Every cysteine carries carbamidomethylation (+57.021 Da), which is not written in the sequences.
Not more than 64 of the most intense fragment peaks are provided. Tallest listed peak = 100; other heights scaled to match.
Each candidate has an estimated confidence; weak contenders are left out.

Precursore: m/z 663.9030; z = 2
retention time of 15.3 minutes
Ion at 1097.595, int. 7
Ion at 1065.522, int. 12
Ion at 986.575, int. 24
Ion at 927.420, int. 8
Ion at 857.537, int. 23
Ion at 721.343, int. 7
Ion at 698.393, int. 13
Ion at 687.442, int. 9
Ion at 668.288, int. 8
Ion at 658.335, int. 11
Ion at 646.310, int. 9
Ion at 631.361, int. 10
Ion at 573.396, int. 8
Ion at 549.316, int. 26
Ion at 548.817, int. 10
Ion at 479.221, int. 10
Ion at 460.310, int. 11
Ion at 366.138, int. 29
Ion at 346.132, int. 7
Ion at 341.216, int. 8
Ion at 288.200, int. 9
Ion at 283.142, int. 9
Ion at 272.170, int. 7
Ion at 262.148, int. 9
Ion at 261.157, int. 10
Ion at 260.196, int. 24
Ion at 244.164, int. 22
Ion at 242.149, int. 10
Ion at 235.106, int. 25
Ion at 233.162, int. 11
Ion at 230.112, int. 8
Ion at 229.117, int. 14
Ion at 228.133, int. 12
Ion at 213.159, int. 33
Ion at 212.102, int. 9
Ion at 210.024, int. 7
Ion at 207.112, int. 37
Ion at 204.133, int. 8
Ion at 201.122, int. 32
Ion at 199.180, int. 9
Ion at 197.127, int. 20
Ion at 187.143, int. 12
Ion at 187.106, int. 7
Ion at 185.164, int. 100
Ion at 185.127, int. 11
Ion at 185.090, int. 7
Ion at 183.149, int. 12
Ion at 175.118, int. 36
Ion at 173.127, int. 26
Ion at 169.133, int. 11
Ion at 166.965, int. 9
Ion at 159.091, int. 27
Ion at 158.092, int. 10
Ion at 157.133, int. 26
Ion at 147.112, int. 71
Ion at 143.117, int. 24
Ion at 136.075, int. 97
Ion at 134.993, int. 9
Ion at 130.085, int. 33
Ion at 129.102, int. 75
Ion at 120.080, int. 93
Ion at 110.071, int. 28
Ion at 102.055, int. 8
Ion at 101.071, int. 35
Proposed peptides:
1. VIQEGLNITVLK (firm)
Mods: none | Elemental formula: C60H107N15O18 | Calculated monoisotopic mass: 1325.7919 Da | Matched intensity: 37% | Cleavages seen: 8 of 11 | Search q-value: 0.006 | From protein: AP-2 complex subunit alpha-2 (ap2a1-1, Q86KI1) | Organism: Dictyostelium discoideum | Neutral mass: 1325.791 Da | Order taken from the database: V1-I2, G5-L6, T9-V10
Explained peaks:
Ion at 1097.595, int. 7 [?]
Ion at 1065.522, int. 12 [?]
Ion at 986.575, int. 24 [y9]
Ion at 927.420, int. 8 [?]
Ion at 857.537, int. 23 [y8]
Ion at 721.343, int. 7 [?]
Ion at 698.393, int. 13 [?]
Ion at 687.442, int. 9 [y6]
Ion at 668.288, int. 8 [?]
Ion at 658.335, int. 11 [?]
Ion at 646.310, int. 9 [?]
Ion at 631.361, int. 10 [?]
Ion at 573.396, int. 8 [y5]
Ion at 549.316, int. 26 [y10-NH3^2+]
Ion at 548.817, int. 10 [y10-H2O^2+]
Ion at 479.221, int. 10 [?]
Ion at 460.310, int. 11 [y4]
Ion at 366.138, int. 29 [?]
Ion at 346.132, int. 7 [?]
Ion at 341.216, int. 8 [b3]
Ion at 288.200, int. 9 [?]
Ion at 283.142, int. 9 [?]
Ion at 272.170, int. 7 [?]
Ion at 262.148, int. 9 [?]
Ion at 261.157, int. 10 [?]
Ion at 260.196, int. 24 [y2]
Ion at 244.164, int. 22 [?]
Ion at 242.149, int. 10 [?]
Ion at 235.106, int. 25 [?]
Ion at 233.162, int. 11 [?]
Ion at 230.112, int. 8 [?]
Ion at 229.117, int. 14 [?]
Ion at 228.133, int. 12 [?]
Ion at 213.159, int. 33 [b2]
Ion at 212.102, int. 9 [?]
Ion at 210.024, int. 7 [?]
Ion at 207.112, int. 37 [?]
Ion at 204.133, int. 8 [?]
Ion at 201.122, int. 32 [?]
Ion at 199.180, int. 9 [?]
Ion at 197.127, int. 20 [?]
Ion at 187.143, int. 12 [?]
Ion at 187.106, int. 7 [?]
Ion at 185.164, int. 100 [a2]
Ion at 185.127, int. 11 [?]
Ion at 185.090, int. 7 [?]
Ion at 183.149, int. 12 [?]
Ion at 175.118, int. 36 [?]
Ion at 173.127, int. 26 [?]
Ion at 169.133, int. 11 [?]
Ion at 166.965, int. 9 [?]
Ion at 159.091, int. 27 [?]
Ion at 158.092, int. 10 [?]
Ion at 157.133, int. 26 [?]
Ion at 147.112, int. 71 [y1]
Ion at 143.117, int. 24 [?]
Ion at 136.075, int. 97 [?]
Ion at 134.993, int. 9 [?]
Ion at 130.085, int. 33 [y1-NH3]
Ion at 129.102, int. 75 [y1-H2O]
Ion at 120.080, int. 93 [?]
Ion at 110.071, int. 28 [?]
Ion at 102.055, int. 8 [imm(E)]
Ion at 101.071, int. 35 [imm(Q)]

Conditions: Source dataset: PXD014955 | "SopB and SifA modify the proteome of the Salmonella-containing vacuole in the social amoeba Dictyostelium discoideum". Species listed for the study: Dictyostelium discoideum and Salmonella enterica subsp. enterica serovar Typhimurium str. 14028S. Sample conditions: fraction: gel slice 5. Digestion was done with trypsin. Measured on Q Exactive (HCD).